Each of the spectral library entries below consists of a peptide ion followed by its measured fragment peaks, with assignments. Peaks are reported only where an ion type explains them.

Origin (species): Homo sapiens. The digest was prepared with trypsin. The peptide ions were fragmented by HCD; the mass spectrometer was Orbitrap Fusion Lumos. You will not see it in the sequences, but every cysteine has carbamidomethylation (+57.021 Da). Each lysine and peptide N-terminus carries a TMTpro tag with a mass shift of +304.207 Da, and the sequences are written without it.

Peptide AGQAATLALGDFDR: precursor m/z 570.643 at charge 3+
120.081	9	imm. F
175.119	44	y1
187.144	15	internal-TL-CO
215.139	9	internal-TL
273.120	8	y2-NH3
305.214	7	tag ion
376.252	15	b1
420.188	7	y3-NH3
433.273	10	b2
437.215	45	y3
552.242	13	y4
561.332	100	b3
604.374	8	a4
609.263	99	y5
632.369	60	b4
703.405	40	b5
722.347	71	y6
786.443	65	b6-H2O
793.384	88	y7
804.453	26	b6
906.469	27	y8
1007.514	24	y9
1078.554	11	y10
Match probability: 99%

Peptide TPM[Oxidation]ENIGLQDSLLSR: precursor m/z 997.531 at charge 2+
175.119	4	y1
305.214	4	tag ion
378.267	7	a1
406.262	37	b1
575.351	26	y5
690.377	2	y6
818.436	3	y7
829.438	3	b5-CH4SO
942.521	4	b6-CH4SO
965.532	100	precursor-CH4SO++
988.539	15	y9
1006.519	2	b6
1101.626	4	y10
1215.669	8	y11
1344.711	4	y12
1355.713	4	b10-CH4SO
1524.801	43	y14-CH4SO
1588.799	13	y14
Match probability: 99%

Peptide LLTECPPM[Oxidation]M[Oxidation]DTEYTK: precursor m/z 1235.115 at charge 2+
305.214	28	tag ion
390.304	26	a1
418.299	100	b1
451.320	60	y1
531.383	58	b2
552.368	43	y2
632.431	38	b3
715.431	32	y3
761.473	42	b4
844.476	15	y4
893.509	29	a5
921.503	68	b5
922.506	79	b5 13C
945.522	20	y5
1484.724	13	y10-CH4SO
Match probability: 99%